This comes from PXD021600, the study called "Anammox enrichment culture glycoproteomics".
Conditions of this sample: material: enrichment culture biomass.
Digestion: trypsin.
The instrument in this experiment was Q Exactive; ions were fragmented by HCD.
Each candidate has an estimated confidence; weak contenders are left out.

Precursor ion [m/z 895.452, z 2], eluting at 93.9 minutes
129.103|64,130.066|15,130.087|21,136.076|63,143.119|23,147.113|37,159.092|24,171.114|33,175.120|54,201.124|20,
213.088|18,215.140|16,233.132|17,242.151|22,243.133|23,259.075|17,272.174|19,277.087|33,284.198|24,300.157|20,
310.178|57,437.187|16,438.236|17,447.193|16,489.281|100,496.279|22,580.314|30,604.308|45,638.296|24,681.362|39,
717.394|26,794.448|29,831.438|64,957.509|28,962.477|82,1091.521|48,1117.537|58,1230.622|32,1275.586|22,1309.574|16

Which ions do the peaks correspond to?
{"y1 +K": 147.11, "y2 +Y": 310.18, "y5 +GNV": 580.31, "y6 +T": 681.36, "y7 +L": 794.45, "y8 +Y": 957.51, "y9 +C(+57.02)": 1117.54, "y10 +I": 1230.62, "b2 +LG": 171.11, "b3 +L": 284.20, "y1-18": 129.10, "y1-17": 130.09, "b5-64": 496.28, "b9-18": 1091.52, "a2": 143.12, "int(GLE)": 300.16, "int(IC(+57.02)Y)": 437.19, "int(GLEM(+15.99))": 447.19, "immonium Y": 136.08}

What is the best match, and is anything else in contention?
LGLEM(+15.99)IC(+57.02)YLTGNVYK (confidence 99%)